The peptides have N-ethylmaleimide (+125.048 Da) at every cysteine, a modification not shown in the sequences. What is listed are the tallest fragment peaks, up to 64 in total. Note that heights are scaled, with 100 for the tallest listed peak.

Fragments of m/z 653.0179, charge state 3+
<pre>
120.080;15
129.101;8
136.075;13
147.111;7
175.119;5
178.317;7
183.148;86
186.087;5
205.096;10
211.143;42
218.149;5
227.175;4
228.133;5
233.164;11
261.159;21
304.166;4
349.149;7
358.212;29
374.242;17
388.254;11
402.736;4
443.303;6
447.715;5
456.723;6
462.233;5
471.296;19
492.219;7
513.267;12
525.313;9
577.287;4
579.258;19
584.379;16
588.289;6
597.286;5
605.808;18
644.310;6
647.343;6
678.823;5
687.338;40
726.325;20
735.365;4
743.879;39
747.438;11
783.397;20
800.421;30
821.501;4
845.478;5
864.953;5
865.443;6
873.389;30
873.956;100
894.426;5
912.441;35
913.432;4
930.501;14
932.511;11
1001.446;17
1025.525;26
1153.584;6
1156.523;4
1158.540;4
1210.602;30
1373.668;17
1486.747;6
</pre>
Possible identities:
#1 PIFLLYGQLEEEHGLAK - 0.99
Modifications: none; Elemental formula: C92H141N21O26; Calculated monoisotopic mass: 1956.0357 Da; Precursor error: -1.9 ppm; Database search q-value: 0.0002; Stretches of unproven order: G14-L15
Matched peaks:
873.956,y15^2+
183.148,a2
211.143,b2
687.338,y12^2+
743.879,y13^2+
912.441,y8
1210.602,y11
800.421,y14^2+
358.212,b3
1025.525,y9
261.159,int IF
783.397,y7
471.296,b4
605.808,y11^2+
1373.668,y12
374.242,int IFL
584.379,b5
120.080,imm(F)
930.501,y16^2+
136.075,imm(Y)
513.267,y9^2+
747.438,b6
233.164,int IF-28
388.254,y4
525.313,y5
129.101,y1-18
349.149,int YGQ
147.111,y1
443.303,a4
1153.584,y10
865.443,y15-17^2+
456.723,y8^2+
647.343,p-17^3+
1486.747,y13
678.823,y12-17^2+
864.953,y15-18^2+
186.087,int GQ
894.426,y8-18
218.149,y2
447.715,y8-18^2+
597.286,y11-17^2+
462.233,int LYGQ
735.365,y13-17^2+
227.175,int LL

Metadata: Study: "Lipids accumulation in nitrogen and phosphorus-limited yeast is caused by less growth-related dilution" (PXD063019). The study's record names Yarrowia lipolytica and Rhodotorula toruloides. Experimental condition: strain: IFO0880; material: cells; method: label-free data-dependent acquisition, Orbitrap Fusion Lumos. Peptides were produced with trypsin as the protease. The technique used to fragment the peptides was HCD.